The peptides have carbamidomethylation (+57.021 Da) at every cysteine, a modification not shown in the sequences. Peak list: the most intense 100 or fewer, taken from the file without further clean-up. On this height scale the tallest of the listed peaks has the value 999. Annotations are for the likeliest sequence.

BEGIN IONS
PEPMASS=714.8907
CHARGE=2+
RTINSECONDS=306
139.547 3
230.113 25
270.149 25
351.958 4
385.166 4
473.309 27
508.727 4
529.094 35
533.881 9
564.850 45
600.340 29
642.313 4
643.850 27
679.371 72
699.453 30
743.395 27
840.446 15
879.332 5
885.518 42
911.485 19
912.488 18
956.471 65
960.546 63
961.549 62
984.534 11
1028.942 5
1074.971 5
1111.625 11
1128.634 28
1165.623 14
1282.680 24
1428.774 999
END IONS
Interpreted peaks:
- y5, 473.31
- y9, 960.55
- y11, 1128.63
- y12^2, 600.34
- y13^2, 643.85
- y14^2, 679.37
- b3, 230.11
- b10, 956.47
- b14, 1282.68
- p, 1428.77
- y9 isotope, 961.55
Best candidate: AASAPATKEELAAAK [firm]
Modified residues: none
Calculated mass: 1427.7620 Da
Mass error: +3.4 ppm
Bond coverage: 7 of 14
Order not shown by the fragments: P5-A6, T7-E10, L11-A14

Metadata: The sample under study is from Phytophthora nicotianae. Recorded for this sample: material: zoospore flagella membrane fraction; time: zoospore stage; medium: V8 liquid medium, then 2% water agar for 7 days, zoospores released in water; extract: membrane-enriched (Mem-PER), SDS-PAGE gel band in-gel tryptic digest. The protease used was trypsin. Recorded on timsTOF Pro.